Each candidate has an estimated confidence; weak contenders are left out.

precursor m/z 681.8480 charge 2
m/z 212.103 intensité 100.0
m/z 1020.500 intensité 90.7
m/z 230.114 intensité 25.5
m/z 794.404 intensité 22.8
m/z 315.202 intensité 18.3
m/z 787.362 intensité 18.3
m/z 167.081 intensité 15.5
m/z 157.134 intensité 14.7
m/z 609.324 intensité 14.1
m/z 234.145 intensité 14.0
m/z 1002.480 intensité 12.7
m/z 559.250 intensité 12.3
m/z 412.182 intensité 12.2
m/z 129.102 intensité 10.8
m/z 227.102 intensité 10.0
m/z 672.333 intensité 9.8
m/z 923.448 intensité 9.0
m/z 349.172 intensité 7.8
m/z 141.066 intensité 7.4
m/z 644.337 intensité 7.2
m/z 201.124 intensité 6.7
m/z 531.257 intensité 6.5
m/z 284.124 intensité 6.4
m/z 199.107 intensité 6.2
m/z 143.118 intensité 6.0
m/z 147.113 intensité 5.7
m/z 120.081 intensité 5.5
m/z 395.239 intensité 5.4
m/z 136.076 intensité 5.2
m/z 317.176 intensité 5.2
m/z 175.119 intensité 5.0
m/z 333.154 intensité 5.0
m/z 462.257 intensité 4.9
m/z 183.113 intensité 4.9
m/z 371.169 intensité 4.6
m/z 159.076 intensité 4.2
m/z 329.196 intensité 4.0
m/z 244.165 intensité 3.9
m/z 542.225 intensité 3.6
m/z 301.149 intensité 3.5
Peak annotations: Imm-F (120.081), y1-H2O (129.102), b2-H2O (141.066), y1 (147.113), b2 (159.076), internal-PE-CO (199.107), b3-H2O (212.103), internal-PE (227.102), b3 (230.114), y2 (234.145), internal-PEG (284.124), internal-GQF (333.154), y3 (349.172), internal-PEGQ (412.182), y4 (462.257), internal-PEGQF (559.250), y5 (609.324), internal-PEGQFI (672.333), y7 (794.404), y8 (923.448), y9-H2O (1002.480), y9 (1020.500)
Possible sequences:
* ASAIPEGQFIDSK (99%)
Modifications: none; Calculated monoisotopic mass: 1361.6827 Da; Error: -0.9 ppm; Explained intensity: 74%; Backbone bonds with an ion: 10 of 12; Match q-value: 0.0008; Residues the ladder does not order: A1-S2, G7-Q8

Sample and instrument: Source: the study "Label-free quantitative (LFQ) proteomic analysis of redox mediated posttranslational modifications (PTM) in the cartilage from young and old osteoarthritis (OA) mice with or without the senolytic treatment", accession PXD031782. This sample is of Mus musculus origin. The study asks whether intra-articular senolytic treatment (UBX0101, a p53/MDM2 interaction inhibitor) changes oxidative post-translational modifications (advanced glycation and lipoxidation end products) and protein abundance in knee joint cartilage of young and aged mice with surgically induced osteoarthritis. Young (10 week) and aged (19 month) male mice received anterior cruciate ligament transection and then vehicle or UBX0101 injections, and cartilage proteins were analysed by label-free proteomics. The sample: strain: C57BL/6; material: knee joint cartilage; health: osteoarthritis (anterior cruciate ligament transection). Digested with trypsin. Instrument = Q Exactive HF.